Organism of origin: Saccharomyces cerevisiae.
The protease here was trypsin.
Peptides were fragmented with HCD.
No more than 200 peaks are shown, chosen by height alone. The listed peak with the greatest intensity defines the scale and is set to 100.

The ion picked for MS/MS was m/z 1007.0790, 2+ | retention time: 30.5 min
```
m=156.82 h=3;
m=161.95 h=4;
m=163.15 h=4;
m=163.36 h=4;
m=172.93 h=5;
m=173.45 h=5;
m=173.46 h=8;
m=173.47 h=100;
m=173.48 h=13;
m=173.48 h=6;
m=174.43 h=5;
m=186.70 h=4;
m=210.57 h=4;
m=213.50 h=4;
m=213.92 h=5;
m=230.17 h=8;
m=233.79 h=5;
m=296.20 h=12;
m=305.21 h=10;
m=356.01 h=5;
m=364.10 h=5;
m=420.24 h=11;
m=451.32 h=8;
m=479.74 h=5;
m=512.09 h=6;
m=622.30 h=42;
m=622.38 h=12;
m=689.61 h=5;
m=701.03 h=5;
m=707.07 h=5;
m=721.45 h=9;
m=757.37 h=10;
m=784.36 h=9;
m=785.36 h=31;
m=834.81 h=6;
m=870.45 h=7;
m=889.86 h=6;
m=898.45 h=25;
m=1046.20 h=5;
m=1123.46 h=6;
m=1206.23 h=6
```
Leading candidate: (itraq8)-DSDYIPVVVVGNK(itraq8)
ID confidence: 99%
Mass error: +1.5 ppm
Explained intensity: 41%
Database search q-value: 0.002
From protein: Ras-like protein 1 (RAS1, P01119)
Residues: 112-124
Measured neutral mass: 2012.143 Da
Assigned peaks: PVV internal (296.20), whole tag (305.21), b(1) (420.24), y(1) (451.32), b(3) (622.30), y(3) (622.38), y(4) (721.45), a(4) (757.37), b(4) (785.36), a(5) (870.45), b(5) (898.45)